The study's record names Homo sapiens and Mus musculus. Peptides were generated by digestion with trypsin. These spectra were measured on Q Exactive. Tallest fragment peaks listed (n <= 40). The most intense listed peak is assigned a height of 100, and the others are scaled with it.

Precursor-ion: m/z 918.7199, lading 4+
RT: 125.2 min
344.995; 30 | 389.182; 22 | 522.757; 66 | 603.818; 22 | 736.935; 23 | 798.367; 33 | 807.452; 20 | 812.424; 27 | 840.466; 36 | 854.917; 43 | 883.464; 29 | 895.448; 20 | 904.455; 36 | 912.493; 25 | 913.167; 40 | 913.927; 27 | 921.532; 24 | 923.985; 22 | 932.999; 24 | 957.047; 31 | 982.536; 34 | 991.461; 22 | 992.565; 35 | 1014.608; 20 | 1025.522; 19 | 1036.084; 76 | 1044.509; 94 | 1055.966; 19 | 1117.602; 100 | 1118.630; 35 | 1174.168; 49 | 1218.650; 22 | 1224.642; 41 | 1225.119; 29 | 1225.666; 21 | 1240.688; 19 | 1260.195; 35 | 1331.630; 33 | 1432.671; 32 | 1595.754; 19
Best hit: (-17.03)-QIGKQEGGPFKAPTIETVVLYTGETPSEQDQGKR
Estimated probability: 0.90
Competing matches: none
Mods: cyclisation to pyroglutamate on the N-terminus
Monoisotopic mass: 3670.8479 Da
Precursor error: +0.7 ppm
Matched intensity: 42%
Protein match: Large ribosomal subunit protein bL32m (MRPL32, Q9BYC8)
Protein's organism: Homo sapiens
Neutral mass: 3670.850 Da
Order taken from the database: Q1-F10, K11-A12, P13-T17, G23-T25, P26-R34
Annotation: 522.757 y9++, 603.818 b12-H2O++, 798.367 y14++, 854.917 y15++, 883.464 b17++, 895.448 y16-H2O++, 904.455 y16++, 923.985 b18-H2O++, 932.999 b18++, 982.536 b19++, 1025.522 b10, 1044.509 y9, 1224.642 b12, 1331.630 y12, 1432.671 y13, 1595.754 y14